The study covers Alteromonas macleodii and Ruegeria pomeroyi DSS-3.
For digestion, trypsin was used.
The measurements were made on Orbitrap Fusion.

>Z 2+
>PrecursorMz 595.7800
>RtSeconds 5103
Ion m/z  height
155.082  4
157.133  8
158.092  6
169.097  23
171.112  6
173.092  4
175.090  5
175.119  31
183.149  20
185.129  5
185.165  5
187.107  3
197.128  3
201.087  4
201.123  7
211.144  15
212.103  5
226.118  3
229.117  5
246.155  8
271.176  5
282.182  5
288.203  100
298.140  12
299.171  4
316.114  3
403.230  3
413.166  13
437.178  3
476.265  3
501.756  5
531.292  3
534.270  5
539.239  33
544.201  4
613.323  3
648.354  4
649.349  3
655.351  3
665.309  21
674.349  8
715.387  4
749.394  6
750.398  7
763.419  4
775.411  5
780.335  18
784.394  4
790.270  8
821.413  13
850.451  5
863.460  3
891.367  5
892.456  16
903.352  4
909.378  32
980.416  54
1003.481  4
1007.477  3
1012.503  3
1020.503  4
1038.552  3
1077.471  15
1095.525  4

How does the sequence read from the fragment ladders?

The precursor m/z of 595.7800 at charge 2+ translates to a neutral mass of 1189.545 Da.

For the y series, read from the C-terminus and start from water plus a proton (19.018):
y1 175.119: +156.101 = R
y2 288.203: +113.084 = L/I
y3 403.230: +115.027 = D
y4 534.270: +131.040 = M
y5 665.309: +131.039 = M
y6 780.335: +115.026 = D
y7 909.378: +129.043 = E
y8 980.416: +71.038 = A
y9 1077.471: +97.055 = P
Subtracting the last y ion from MH+: 113.08 = L/I

Starting from a proton (1.007), the b series reads from the N-terminus:
b2 211.144: +210.137 = perhaps L/I + P (order unknown)
b3 282.182: +71.038 = A
b(n) 903.352: +621.170 = an unread stretch
Between the last b ion and the whole peptide (MH+ - H2O): 269.19 = perhaps L/I + R (order unknown)

Assigned peptide LPAEDMMDIR, theoretical mass 1189.547 Da. Note that the steps do not separate L from I.

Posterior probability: 99%
Marked peaks: 158.092 y_1-NH3; 169.097 int. PA; 173.092 int. AE-CO; 175.119 y_1; 183.149 a_2; 201.087 int. AE; 201.123 int. DI-CO; 211.144 b_2; 229.117 int. DI; 271.176 y_2-NH3; 282.182 b_3; 288.203 y_2; 298.140 int. PAE; 316.114 int. AED; 403.230 y_3; 413.166 int. PAED; 534.270 y_4; 539.239 y_9++; 665.309 y_5; 780.335 y_6; 891.367 y_7-H2O; 903.352 b_8; 909.378 y_7; 980.416 y_8; 1077.471 y_9